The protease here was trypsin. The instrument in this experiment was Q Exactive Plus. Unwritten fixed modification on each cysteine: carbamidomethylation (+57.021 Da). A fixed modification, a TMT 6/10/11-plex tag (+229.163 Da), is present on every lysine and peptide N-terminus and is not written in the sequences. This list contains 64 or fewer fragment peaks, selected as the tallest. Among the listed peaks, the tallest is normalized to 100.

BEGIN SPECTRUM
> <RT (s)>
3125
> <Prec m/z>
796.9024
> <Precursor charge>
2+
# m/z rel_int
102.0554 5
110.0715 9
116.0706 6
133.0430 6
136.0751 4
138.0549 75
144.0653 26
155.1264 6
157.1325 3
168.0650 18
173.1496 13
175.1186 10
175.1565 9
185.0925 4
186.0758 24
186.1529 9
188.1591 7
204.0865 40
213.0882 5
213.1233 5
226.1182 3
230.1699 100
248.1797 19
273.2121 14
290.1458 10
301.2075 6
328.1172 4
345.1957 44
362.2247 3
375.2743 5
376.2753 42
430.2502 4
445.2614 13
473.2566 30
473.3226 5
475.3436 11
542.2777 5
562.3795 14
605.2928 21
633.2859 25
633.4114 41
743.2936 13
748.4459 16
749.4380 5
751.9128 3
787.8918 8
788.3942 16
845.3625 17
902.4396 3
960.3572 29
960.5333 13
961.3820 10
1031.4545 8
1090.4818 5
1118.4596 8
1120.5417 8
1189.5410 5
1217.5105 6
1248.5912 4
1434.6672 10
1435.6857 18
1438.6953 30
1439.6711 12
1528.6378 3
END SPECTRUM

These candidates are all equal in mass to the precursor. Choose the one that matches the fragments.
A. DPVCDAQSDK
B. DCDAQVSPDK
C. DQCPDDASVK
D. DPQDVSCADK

C: DQCPDDASVK. b and y ions matched: 4 for A, 4 for B, 14 for C and 5 for D.

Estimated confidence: very strong, 99%
Explained peaks:
230.1699  tag ion
345.1957  b1
376.2753  y1
633.4114  y4
473.2566  b2
633.2859  b3
605.2928  a3
845.3625  b5
748.4459  y5
788.3942  precursor-NH3 2+
562.3795  y3
445.2614  a2
960.5333  y7
475.3436  y2
787.8918  precursor-H2O 2+
1120.5417  y8
1118.4596  b8
133.0430  imm. C(cam)
1217.5105  b9
1189.5410  a9
1248.5912  y9